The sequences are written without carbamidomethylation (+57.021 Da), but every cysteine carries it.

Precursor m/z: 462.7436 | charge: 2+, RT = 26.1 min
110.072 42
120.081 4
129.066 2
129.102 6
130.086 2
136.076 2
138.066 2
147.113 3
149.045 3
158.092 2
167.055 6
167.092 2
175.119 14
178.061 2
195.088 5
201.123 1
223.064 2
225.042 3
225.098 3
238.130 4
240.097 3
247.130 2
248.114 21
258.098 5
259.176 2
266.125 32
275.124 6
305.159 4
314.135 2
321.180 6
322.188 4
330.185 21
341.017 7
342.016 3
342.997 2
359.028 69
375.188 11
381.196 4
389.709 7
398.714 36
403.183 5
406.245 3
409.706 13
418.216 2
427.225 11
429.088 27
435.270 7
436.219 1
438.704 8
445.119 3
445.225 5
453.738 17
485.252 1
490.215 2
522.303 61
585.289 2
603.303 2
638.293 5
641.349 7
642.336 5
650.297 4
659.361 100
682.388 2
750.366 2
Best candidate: AGHHSLFR [0.99]
Mods: none; Calculated monoisotopic mass: 923.4726 Da; Explained intensity: 70%; Bond coverage: 7 of 7; Protein match: Phosphoethanolamine/phosphocholine phosphatase (PHOSPHO1, Q8TCT1); Position in protein: 136-143; Organism: Homo sapiens; Precursor neutral mass: 923.473 Da
Marked peaks:
110.072: imm. H
120.081: imm. F
129.066: b2
158.092: y1-NH3
167.092: internal GH-CO
175.119: y1
195.088: internal GH
201.123: internal SL
225.098: internal HS
238.130: a3
247.130: internal HH-CO
248.114: b3-H2O
266.125: b3
275.124: internal HH
305.159: y2-NH3
321.180: y5-H2O²⁺
322.188: y2
330.185: y5²⁺
375.188: a4
389.709: y6-H2O²⁺
398.714: y6²⁺
403.183: b4
418.216: y7-H2O²⁺
427.225: y7²⁺
435.270: y3
453.738: precursor-H2O²⁺
485.252: internal HSLF
490.215: b5
522.303: y4
585.289: b6-H2O
603.303: b6
641.349: y5-H2O
642.336: y5-NH3
659.361: y5
750.366: b7

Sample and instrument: Taxon: Homo sapiens. Fragmentation by HCD.